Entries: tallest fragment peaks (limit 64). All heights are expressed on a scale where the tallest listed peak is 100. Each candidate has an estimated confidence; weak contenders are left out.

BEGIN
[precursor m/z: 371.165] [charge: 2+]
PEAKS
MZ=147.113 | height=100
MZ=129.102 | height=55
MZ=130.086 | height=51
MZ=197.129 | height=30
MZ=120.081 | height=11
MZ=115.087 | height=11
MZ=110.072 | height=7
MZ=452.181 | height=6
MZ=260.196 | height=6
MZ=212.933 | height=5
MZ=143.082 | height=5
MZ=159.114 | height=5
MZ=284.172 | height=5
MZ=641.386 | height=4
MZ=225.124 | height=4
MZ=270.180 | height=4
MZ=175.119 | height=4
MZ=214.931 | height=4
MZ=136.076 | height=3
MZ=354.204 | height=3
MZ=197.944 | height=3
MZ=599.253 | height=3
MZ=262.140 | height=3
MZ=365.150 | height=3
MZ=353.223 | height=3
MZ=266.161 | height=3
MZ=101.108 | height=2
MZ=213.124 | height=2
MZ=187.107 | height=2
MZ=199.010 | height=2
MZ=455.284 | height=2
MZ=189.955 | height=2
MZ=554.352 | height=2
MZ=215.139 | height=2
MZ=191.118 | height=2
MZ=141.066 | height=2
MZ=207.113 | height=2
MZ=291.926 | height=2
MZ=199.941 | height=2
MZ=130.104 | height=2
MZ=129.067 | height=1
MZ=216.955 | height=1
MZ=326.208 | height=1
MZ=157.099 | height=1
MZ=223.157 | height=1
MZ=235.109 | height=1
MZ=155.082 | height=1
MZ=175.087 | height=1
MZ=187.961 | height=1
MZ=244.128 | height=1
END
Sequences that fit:
1. AAFSCDK (99%)
PTMs: none | Monoisotopic mass: 740.3163 Da | Backbone bonds with an ion: 5 of 6 | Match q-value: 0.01
Annotation: {"imm K": 101.11, "a2": 115.09, "imm F": 120.08, "y1-H2O": 129.10, "y1-NH3": 130.09, "y1-H2O iso1": 130.10, "b2": 143.08, "y1": 147.11, "internal-FS-CO": 207.11, "internal-FS": 235.11, "y2-H2O": 244.13, "y2": 262.14, "y3": 365.15, "y4": 452.18, "y5": 599.25}

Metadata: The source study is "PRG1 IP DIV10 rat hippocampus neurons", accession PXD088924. The sample analysed here came from Rattus norvegicus. Experimental condition: material: primary hippocampal neurons, immunoprecipitate; time: 10 days in vitro. Digestion protease: trypsin. Spectra from Q Exactive HF-X. Charge deconvolution was applied to those fragments whose charge was readable.